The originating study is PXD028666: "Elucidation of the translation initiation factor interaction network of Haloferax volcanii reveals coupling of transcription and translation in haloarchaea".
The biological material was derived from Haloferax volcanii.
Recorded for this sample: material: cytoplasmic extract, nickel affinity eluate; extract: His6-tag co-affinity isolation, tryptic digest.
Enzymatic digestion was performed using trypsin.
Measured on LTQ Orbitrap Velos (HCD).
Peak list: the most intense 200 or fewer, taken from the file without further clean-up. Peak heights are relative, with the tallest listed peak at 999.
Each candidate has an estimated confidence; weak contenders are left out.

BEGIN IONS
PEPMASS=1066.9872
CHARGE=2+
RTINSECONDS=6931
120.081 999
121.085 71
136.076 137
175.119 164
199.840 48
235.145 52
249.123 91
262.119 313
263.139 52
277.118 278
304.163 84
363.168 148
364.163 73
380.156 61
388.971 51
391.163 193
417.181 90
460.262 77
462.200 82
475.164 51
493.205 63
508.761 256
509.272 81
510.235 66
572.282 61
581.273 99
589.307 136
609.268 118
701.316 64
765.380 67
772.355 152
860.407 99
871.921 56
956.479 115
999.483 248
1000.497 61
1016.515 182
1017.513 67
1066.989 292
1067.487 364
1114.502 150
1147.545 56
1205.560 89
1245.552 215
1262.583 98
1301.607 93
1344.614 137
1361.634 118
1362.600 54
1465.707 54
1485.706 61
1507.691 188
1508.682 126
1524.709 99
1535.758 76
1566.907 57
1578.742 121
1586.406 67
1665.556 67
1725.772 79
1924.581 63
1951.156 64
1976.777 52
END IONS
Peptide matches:
1) GGFEFAYVMDNLAEERER, almost certain, 99%
PTMs: none
Formula: C93H137N25O31S
Theoretical neutral mass: 2131.9633 Da
Intensity explained: 66%
Bonds covered: 9 of 17
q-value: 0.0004
Measured neutral mass: 2131.960 Da
Annotated peaks: 120.081: imm. F, 1067.487: prec^2+ isotope, 262.119: b3, 1066.989: prec^2+, 277.118: internal FE, 999.483: y8-17, 1245.552: y10-17, 391.163: b4, 1507.691: y12-17, 1016.515: y8, 175.119: y1, 772.355: y6-17, 363.168: a4, 136.076: imm. Y, 589.307: y4, 1508.682: y12-17 isotope, 609.268: b6, 581.273: a6, 1524.709: y12, 1262.583: y10, 249.123: internal FE-28, 304.163: y2, 460.262: y3, 121.085: imm. F isotope, 1017.513: y8 isotope, 701.316: y5-17, 572.282: y4-17, 871.921: y14^2+, 263.139: internal YV, 235.145: internal YV-28